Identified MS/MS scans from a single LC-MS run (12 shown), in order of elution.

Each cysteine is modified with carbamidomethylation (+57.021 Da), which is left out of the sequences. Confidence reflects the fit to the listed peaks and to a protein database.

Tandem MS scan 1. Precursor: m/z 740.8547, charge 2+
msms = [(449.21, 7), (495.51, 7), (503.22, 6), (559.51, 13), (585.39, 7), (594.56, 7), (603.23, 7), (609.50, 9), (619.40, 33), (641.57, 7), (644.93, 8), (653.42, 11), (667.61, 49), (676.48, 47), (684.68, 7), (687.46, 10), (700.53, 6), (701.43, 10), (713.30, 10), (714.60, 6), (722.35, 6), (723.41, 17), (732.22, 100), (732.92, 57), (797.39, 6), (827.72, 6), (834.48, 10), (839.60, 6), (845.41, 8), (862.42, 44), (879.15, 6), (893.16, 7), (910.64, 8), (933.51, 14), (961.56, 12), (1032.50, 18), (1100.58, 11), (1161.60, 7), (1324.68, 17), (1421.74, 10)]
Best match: RYEVAGGEVRSEE (prob. 0.99)
Matched intensity: 62%; Cleavages seen: 9 of 12; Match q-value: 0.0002
Identified fragments: {"449.21": "b3", "503.22": "y4-NH3", "559.51": "b10++", "619.40": "y5 or b5", "667.61": "b12++", "676.48": "b6", "732.22": "precursor-H2O++", "834.48": "a8", "845.41": "b8-NH3 or y8-NH3", "862.42": "y8", "933.51": "y9", "961.56": "b9", "1032.50": "y10", "1100.58": "b10-NH3", "1161.60": "y11", "1324.68": "y12"}

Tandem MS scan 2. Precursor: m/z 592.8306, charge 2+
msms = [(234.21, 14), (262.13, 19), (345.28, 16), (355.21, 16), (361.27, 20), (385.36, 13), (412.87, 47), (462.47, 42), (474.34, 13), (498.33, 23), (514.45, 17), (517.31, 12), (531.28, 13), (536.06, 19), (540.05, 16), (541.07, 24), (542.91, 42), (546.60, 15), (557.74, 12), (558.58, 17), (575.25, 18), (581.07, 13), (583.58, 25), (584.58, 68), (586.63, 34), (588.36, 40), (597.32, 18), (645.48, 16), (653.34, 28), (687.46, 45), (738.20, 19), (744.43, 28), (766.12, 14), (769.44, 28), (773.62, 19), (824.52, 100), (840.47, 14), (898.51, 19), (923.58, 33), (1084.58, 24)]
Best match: NFVHVKDVAR (prob. 0.99)
Matched intensity: 44%; Cleavages seen: 6 of 9; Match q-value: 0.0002
Identified fragments: {"234.21": "a2", "262.13": "b2", "345.28": "y3", "361.27": "b3", "412.87": "y7++", "462.47": "y8++", "498.33": "b4", "536.06": "y9++", "588.36": "y5", "597.32": "b5", "687.46": "y6", "824.52": "y7", "840.47": "b7", "923.58": "y8"}

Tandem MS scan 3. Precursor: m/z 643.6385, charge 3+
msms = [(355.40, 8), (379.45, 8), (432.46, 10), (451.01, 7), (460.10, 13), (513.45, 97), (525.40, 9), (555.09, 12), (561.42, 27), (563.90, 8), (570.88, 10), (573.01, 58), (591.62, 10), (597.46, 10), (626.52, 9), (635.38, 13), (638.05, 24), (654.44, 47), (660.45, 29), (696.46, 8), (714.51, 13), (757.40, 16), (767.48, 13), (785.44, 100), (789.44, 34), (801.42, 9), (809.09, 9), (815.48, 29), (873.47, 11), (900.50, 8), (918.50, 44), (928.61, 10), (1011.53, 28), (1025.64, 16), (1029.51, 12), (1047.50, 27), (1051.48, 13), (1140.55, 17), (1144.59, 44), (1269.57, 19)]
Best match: VGRPDEMPEEEVEKER (prob. 0.99)
Matched intensity: 67%; Cleavages seen: 10 of 15; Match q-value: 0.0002
Identified fragments: {"451.01": "y7-H2O++", "525.40": "b5", "561.42": "y4", "563.90": "y9-H2O++", "570.88": "b10++", "573.01": "y9++", "591.62": "y14+++", "626.52": "b11-H2O++", "635.38": "b11++", "654.44": "b6", "660.45": "y5", "757.40": "a7", "767.48": "b7-H2O", "785.44": "b7", "789.44": "y6", "809.09": "y13++", "900.50": "y7-H2O", "918.50": "y7", "1011.53": "b9", "1029.51": "y8-H2O", "1047.50": "y8", "1140.55": "b10", "1144.59": "y9", "1269.57": "b11"}

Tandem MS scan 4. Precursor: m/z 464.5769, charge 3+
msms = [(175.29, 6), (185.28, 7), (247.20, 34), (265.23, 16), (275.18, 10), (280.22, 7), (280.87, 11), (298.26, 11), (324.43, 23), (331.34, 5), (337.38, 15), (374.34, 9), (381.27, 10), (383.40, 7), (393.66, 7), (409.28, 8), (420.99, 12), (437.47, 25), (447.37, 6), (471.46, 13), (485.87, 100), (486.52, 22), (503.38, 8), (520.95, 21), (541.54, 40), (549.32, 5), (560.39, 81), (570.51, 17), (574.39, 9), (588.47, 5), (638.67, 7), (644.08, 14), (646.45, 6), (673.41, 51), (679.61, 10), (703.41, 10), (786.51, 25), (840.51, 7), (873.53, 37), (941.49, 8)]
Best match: EYEPSLIGEAKR (prob. 0.99)
Matched intensity: 64%; Cleavages seen: 8 of 11; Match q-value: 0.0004
Identified fragments: {"175.29": "y1", "265.23": "a2", "275.18": "b2-H2O", "280.87": "y5++", "324.43": "y9+++", "337.38": "y6++", "374.34": "y3", "393.66": "y7++", "437.47": "y8++", "485.87": "y9++", "503.38": "y4", "541.54": "y10-H2O++", "560.39": "y5", "673.41": "y6", "786.51": "y7", "873.53": "y8"}

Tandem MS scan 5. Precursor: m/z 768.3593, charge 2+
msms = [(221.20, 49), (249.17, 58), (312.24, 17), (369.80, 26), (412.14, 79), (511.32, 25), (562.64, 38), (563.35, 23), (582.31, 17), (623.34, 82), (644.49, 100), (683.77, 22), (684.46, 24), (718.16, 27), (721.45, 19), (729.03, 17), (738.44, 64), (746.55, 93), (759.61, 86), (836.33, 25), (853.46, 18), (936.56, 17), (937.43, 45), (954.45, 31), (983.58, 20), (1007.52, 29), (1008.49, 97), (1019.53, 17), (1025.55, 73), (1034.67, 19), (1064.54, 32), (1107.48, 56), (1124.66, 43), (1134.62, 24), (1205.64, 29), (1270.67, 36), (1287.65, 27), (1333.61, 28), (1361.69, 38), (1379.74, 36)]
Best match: TFYVATDDYRER (prob. 0.99)
Matched intensity: 69%; Cleavages seen: 9 of 11; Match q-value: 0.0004
Identified fragments: {"221.20": "a2", "249.17": "b2", "412.14": "b3", "511.32": "b4", "582.31": "b5", "623.34": "y4", "644.49": "y10++", "718.16": "y11++", "721.45": "y5-NH3", "738.44": "y5", "759.61": "precursor-H2O++", "836.33": "y6-NH3", "853.46": "y6", "936.56": "y7-H2O", "937.43": "y7-NH3", "954.45": "y7", "1007.52": "y8-H2O", "1008.49": "y8-NH3", "1025.55": "y8", "1124.66": "y9", "1270.67": "y10-NH3", "1287.65": "y10", "1333.61": "a11", "1361.69": "b11"}

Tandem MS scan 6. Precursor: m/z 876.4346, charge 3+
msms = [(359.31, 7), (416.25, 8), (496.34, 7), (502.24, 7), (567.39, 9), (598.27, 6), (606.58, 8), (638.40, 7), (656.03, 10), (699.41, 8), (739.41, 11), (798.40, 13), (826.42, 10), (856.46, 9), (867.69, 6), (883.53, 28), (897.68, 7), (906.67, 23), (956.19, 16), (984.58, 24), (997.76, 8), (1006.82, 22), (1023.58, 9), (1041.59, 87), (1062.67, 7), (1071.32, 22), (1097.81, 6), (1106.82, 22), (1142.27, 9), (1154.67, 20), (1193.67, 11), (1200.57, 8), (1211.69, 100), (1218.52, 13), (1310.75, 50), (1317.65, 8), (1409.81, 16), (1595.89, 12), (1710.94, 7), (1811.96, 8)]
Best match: AGESAAETVTDGEVVGLGTGSTAAHAIR (prob. 0.99)
Matched intensity: 96%; Cleavages seen: 21 of 27; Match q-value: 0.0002
Identified fragments: {"359.31": "y3", "416.25": "b5", "496.34": "y4", "567.39": "y5", "598.27": "b7-H2O", "606.58": "y13++", "638.40": "y6", "656.03": "y14++", "699.41": "b8-H2O", "739.41": "y7", "798.40": "b9-H2O or y17++", "826.42": "y8", "883.53": "y9", "897.68": "y19-H2O++", "906.67": "y19++", "956.19": "y20++", "984.58": "y10", "997.76": "y21-H2O++", "1006.82": "y21++", "1023.58": "y11-H2O", "1041.59": "y11", "1071.32": "y22++", "1097.81": "y23-H2O++", "1106.82": "y23++", "1142.27": "y24++", "1154.67": "y12", "1193.67": "y13-H2O", "1200.57": "b13-H2O", "1211.69": "y13", "1218.52": "b13", "1310.75": "y14", "1317.65": "b14", "1409.81": "y15", "1595.89": "y17", "1710.94": "y18", "1811.96": "y19"}

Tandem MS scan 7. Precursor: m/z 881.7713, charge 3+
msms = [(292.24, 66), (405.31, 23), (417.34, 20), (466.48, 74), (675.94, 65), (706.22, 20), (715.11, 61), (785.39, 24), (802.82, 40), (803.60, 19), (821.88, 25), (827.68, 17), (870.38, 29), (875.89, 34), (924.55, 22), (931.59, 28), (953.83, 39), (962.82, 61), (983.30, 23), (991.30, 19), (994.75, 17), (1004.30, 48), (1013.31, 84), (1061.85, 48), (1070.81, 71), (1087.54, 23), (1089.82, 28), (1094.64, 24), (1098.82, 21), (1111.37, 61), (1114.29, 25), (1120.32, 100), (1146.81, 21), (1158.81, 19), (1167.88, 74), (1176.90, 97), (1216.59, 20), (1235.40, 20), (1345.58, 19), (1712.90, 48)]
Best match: YQIVDTPGLLDRPEDERNDIER (prob. 0.90)
Matched intensity: 74%; Cleavages seen: 11 of 21; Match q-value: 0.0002
Identified fragments: {"292.24": "b2", "405.31": "b3", "417.34": "y3", "466.48": "y7++", "675.94": "y17+++", "706.22": "y11-H2O++", "715.11": "y11++", "785.39": "y6-NH3", "802.82": "y6", "827.68": "y21+++", "875.89": "precursor-H2O+++", "931.59": "y7", "962.82": "y16++", "1004.30": "y17-H2O++", "1013.31": "y17++", "1070.81": "y18++", "1111.37": "y19-H2O++", "1114.29": "b19++", "1120.32": "y19++", "1167.88": "y20-H2O++", "1176.90": "y20++", "1235.40": "b21++", "1712.90": "b15"}

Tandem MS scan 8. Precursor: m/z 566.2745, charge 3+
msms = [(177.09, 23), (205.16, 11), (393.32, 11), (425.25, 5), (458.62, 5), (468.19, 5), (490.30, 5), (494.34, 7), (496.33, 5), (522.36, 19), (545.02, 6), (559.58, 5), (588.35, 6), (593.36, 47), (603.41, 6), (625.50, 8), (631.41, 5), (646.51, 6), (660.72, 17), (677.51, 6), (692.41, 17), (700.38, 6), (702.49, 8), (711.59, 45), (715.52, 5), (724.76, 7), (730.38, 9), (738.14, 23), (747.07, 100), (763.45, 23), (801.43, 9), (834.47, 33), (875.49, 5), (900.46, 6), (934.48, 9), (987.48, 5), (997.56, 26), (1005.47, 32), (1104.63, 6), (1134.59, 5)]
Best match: GFATADHYAAVAEAFR (prob. 0.99)
Matched intensity: 84%; Cleavages seen: 12 of 15; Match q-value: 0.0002
Identified fragments: {"177.09": "a2", "205.16": "b2", "393.32": "y3", "490.30": "y9-H2O++", "494.34": "b10-H2O++", "522.36": "y4", "588.35": "b12++", "593.36": "y5", "625.50": "y11++", "660.72": "y12++", "692.41": "y6", "700.38": "b7", "702.49": "y13-H2O++", "711.59": "y13++", "738.14": "y14-H2O++", "747.07": "y14++", "763.45": "y7", "834.47": "y8", "934.48": "b9", "987.48": "b10-H2O", "997.56": "y9", "1005.47": "b10", "1104.63": "b11", "1134.59": "y10"}

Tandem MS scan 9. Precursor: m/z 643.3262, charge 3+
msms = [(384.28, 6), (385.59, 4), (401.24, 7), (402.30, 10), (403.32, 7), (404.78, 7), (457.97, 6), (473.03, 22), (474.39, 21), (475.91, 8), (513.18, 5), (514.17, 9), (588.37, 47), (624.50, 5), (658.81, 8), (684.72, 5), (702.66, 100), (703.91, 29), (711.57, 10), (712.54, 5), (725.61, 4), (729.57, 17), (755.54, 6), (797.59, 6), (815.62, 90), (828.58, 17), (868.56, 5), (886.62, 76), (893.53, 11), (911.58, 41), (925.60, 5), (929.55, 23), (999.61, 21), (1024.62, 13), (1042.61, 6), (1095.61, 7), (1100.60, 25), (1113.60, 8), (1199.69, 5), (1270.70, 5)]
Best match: ADTIQEAVTLALDDAPER (prob. 0.90)
Matched intensity: 64%; Cleavages seen: 7 of 17; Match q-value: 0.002
Identified fragments: {"702.66": "y6", "711.57": "b7-H2O", "712.54": "b7-H2O 13C", "797.59": "y7-H2O", "815.62": "y7", "828.58": "b8", "886.62": "y8", "911.58": "b9-H2O", "929.55": "b9", "999.61": "y9", "1024.62": "b10-H2O", "1042.61": "b10", "1095.61": "b11-H2O", "1100.60": "y10", "1113.60": "b11", "1199.69": "y11", "1270.70": "y12"}

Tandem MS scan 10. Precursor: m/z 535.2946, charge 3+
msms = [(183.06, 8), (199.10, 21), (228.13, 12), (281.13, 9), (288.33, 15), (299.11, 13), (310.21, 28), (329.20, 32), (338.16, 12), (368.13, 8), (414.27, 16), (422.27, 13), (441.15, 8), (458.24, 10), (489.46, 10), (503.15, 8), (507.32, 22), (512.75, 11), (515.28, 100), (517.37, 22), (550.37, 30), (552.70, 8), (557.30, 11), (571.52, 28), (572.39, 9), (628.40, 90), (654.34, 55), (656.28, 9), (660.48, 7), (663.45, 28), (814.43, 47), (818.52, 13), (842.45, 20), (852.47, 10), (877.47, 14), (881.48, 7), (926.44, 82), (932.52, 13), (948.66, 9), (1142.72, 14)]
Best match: VVTEQVADVIFDLR (prob. 0.99)
Matched intensity: 39%; Cleavages seen: 8 of 13; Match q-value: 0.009
Identified fragments: {"199.10": "b2", "288.33": "y2", "515.28": "y9-H2O++", "550.37": "y4", "557.30": "b5", "628.40": "a6", "656.28": "b6", "663.45": "y5", "842.45": "b8", "877.47": "y7", "948.66": "y8"}

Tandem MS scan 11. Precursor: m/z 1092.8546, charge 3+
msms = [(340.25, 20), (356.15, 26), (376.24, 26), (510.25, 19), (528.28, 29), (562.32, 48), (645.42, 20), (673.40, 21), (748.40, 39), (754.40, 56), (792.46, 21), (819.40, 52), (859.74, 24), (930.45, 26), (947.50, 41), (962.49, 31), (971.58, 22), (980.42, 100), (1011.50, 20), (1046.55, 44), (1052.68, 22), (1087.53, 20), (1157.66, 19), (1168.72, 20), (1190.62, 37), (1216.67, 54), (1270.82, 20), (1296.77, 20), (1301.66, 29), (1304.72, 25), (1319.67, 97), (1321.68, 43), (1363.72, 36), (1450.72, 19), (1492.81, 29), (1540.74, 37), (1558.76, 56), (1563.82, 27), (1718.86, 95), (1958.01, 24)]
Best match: TPGGGSAPEPEPIEPAAPEEFGLVQAWWGDGK (prob. 0.90)
Matched intensity: 71%; Cleavages seen: 15 of 31; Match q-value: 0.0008
Identified fragments: {"376.24": "y4", "510.25": "b7-H2O", "528.28": "b7", "562.32": "y5", "748.40": "y6", "754.40": "b9", "819.40": "y7", "930.45": "y8-NH3", "947.50": "y8", "962.49": "b11-H2O", "980.42": "b11", "1046.55": "y9", "1190.62": "b13", "1216.67": "y11", "1301.66": "b14-H2O", "1319.67": "b14", "1363.72": "y12", "1492.81": "y13", "1540.74": "b17-H2O", "1558.76": "b17", "1718.86": "y15", "1958.01": "y18"}

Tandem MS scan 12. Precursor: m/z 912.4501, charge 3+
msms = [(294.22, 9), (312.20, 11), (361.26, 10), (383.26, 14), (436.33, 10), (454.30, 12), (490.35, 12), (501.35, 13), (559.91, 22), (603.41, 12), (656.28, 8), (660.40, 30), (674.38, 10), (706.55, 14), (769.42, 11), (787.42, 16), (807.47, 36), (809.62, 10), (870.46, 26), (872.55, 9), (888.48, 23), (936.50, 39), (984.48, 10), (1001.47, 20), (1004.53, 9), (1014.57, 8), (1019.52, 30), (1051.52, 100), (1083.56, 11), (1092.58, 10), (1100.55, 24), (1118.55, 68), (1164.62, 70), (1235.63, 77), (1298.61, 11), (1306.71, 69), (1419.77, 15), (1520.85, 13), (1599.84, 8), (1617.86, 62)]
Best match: NPNCSTITMVPTLAAIDEFGLESVR (prob. 0.99)
Matched intensity: 87%; Cleavages seen: 17 of 24; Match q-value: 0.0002
Identified fragments: {"361.26": "y3", "490.35": "y4", "559.91": "b10++", "603.41": "y5", "656.28": "b6-H2O", "660.40": "y6", "674.38": "b6", "706.55": "b13-H2O++", "769.42": "b7-H2O", "787.42": "b7", "807.47": "y7", "809.62": "y15++", "870.46": "b8-H2O", "888.48": "b8", "936.50": "y8", "1001.47": "b9-H2O", "1019.52": "b9", "1051.52": "y9", "1100.55": "b10-H2O", "1118.55": "b10", "1164.62": "y10", "1235.63": "y11", "1298.61": "b12-H2O", "1306.71": "y12", "1419.77": "y13", "1520.85": "y14", "1599.84": "y15-H2O", "1617.86": "y15"}

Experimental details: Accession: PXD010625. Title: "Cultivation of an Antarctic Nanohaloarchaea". Conditions of this sample: run type: fraction series; organism: Candidatus Nanohaloarchaeum antarcticus with Halorubrum lacusprofundi (enrichment co-culture); material: cells (whole cell protein extract); extract: SDS-PAGE gel slice, in-gel trypsin digest; fraction: gel slice below 52 kDa. Protease used: trypsin. Recorded on Orbitrap Fusion Lumos. Low-resolution MS/MS; allow 0.5 m/z on fragment masses.